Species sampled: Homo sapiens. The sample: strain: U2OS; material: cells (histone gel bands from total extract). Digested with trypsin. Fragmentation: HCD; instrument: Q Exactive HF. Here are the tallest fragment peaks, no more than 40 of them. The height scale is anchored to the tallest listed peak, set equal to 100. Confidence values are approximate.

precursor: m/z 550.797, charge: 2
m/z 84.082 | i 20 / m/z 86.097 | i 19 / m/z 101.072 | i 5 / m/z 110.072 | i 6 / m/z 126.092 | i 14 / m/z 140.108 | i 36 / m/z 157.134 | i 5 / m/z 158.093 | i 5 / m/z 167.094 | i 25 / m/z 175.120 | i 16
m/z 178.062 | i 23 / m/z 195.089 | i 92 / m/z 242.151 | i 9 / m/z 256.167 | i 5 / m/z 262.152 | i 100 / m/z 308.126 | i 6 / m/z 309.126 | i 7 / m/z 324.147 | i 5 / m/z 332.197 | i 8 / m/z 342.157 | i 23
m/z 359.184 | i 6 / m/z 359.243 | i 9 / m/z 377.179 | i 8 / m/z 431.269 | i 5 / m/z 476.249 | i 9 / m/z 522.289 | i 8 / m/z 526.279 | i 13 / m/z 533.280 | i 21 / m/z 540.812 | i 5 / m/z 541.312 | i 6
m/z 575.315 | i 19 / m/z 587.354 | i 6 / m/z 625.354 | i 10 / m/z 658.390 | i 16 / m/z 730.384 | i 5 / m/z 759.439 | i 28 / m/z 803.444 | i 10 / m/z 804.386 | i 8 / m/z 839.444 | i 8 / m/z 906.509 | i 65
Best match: GHFK[Propionyl]VVDSR, 0.90
Modified residues: propionylation on K4
Theoretical neutral mass: 1099.5774 Da
Intensity explained: 65%
Bond coverage: 8 of 8
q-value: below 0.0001
From protein: pre-rRNA 2'-O-ribose RNA methyltransferase FTSJ3 (FTSJ3, Q8IY81)
Protein positions: 819-827
Taxon: Homo sapiens
Residues whose order the peaks leave open: none
Matched peaks:
m/z 84.082 | i 20 | assignment ? / m/z 86.097 | i 19 | assignment ? / m/z 101.072 | i 5 | assignment ? / m/z 110.072 | i 6 | assignment immonium H / m/z 126.092 | i 14 | assignment ? / m/z 140.108 | i 36 | assignment ? / m/z 157.134 | i 5 | assignment ? / m/z 158.093 | i 5 | assignment y1-NH3 / m/z 167.094 | i 25 | assignment a2 / m/z 175.120 | i 16 | assignment y1
m/z 178.062 | i 23 | assignment ? / m/z 195.089 | i 92 | assignment b2 / m/z 242.151 | i 9 | assignment ? / m/z 256.167 | i 5 | assignment ? / m/z 262.152 | i 100 | assignment y2 / m/z 308.126 | i 6 | assignment ? / m/z 309.126 | i 7 | assignment ? / m/z 324.147 | i 5 | assignment b3-H2O / m/z 332.197 | i 8 | assignment internal FK[Propionyl] / m/z 342.157 | i 23 | assignment b3
m/z 359.184 | i 6 | assignment ? / m/z 359.243 | i 9 | assignment ? / m/z 377.179 | i 8 | assignment y3 / m/z 431.269 | i 5 | assignment internal FK[Propionyl]V / m/z 476.249 | i 9 | assignment y4 / m/z 522.289 | i 8 | assignment y8++ / m/z 526.279 | i 13 | assignment b4 / m/z 533.280 | i 21 | assignment ? / m/z 540.812 | i 5 | assignment ? / m/z 541.312 | i 6 | assignment ?
m/z 575.315 | i 19 | assignment y5 / m/z 587.354 | i 6 | assignment ? / m/z 625.354 | i 10 | assignment b5 / m/z 658.390 | i 16 | assignment ? / m/z 730.384 | i 5 | assignment ? / m/z 759.439 | i 28 | assignment y6 / m/z 803.444 | i 10 | assignment ? / m/z 804.386 | i 8 | assignment ? / m/z 839.444 | i 8 | assignment b7 / m/z 906.509 | i 65 | assignment y7